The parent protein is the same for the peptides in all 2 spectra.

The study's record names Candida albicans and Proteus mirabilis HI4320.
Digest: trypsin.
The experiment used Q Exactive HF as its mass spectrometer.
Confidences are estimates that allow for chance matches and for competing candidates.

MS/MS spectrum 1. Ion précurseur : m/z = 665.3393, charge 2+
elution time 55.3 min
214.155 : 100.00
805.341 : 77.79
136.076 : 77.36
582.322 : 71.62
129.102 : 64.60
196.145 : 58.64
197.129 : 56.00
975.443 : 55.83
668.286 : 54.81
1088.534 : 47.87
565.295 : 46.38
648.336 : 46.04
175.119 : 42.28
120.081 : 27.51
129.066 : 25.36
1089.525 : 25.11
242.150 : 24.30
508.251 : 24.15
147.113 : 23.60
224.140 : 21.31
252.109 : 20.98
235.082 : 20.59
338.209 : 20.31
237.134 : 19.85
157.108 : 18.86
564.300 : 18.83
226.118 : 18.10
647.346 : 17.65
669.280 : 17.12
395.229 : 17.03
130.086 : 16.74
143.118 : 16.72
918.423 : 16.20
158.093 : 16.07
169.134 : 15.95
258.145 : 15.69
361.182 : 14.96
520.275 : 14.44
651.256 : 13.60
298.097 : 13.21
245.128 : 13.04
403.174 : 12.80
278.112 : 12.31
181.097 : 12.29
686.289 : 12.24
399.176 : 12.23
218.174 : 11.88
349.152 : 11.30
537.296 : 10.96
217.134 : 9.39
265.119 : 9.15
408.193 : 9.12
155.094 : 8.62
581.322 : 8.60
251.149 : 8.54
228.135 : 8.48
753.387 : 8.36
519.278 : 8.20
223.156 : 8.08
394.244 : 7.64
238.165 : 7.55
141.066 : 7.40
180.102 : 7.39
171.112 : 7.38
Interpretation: QILGIHC(+57.02)FGER
Certainty: 0.99
What each peak is: a_2 (214.155), y_6 (805.341), y_8 (975.443), y_5 (668.286), y_9 (1088.534), y_1 (175.119), imm(F) (120.081), b_2 (242.150), y_4 (508.251), b_2-H2O (224.140), b_3-NH3 (338.209), y_1-H2O (157.108), b_4-NH3 (395.229), y_7 (918.423), y_1-NH3 (158.093), y_3 (361.182), y_5-NH3 (651.256), y_6^2+ (403.174), b_4-H2O (394.244)

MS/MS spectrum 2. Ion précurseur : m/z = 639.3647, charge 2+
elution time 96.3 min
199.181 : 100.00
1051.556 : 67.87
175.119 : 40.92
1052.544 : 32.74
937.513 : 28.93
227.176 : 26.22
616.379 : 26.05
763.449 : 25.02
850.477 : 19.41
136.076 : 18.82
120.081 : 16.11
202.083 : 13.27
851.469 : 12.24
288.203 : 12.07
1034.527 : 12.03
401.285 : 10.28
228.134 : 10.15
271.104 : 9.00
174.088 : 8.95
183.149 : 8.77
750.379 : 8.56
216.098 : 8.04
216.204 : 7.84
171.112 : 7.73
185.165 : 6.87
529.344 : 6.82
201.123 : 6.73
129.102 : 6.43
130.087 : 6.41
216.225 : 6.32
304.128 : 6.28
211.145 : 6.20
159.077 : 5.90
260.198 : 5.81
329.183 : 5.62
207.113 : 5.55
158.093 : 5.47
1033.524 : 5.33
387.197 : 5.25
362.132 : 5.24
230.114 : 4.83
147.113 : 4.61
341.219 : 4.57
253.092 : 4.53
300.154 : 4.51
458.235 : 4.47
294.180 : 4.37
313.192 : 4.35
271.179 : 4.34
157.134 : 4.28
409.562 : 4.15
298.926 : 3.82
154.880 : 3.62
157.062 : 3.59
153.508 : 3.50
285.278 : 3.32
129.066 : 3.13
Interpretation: LINSSFSQILR
Certainty: 0.99
What each peak is: a_2 (199.181), y_9 (1051.556), y_1 (175.119), y_8 (937.513), b_2 (227.176), y_5 (616.379), y_6 (763.449), y_7 (850.477), imm(F) (120.081), int NS (202.083), y_2 (288.203), y_9-NH3 (1034.527), y_3 (401.285), int IN (228.134), int NS-CO (174.088), int SQ (216.098), y_4 (529.344), int SQI (329.183), y_1-NH3 (158.093), b_3 (341.219), y_2-NH3 (271.179)

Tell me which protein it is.
Soluble pyridine nucleotide transhydrogenase (sthA, B4F1H1, Proteus mirabilis).

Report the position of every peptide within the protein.
LINSSFSQILR (77-87), QILGIHCFGER (405-415).

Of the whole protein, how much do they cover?
They cover 22 of 465 residues (5%).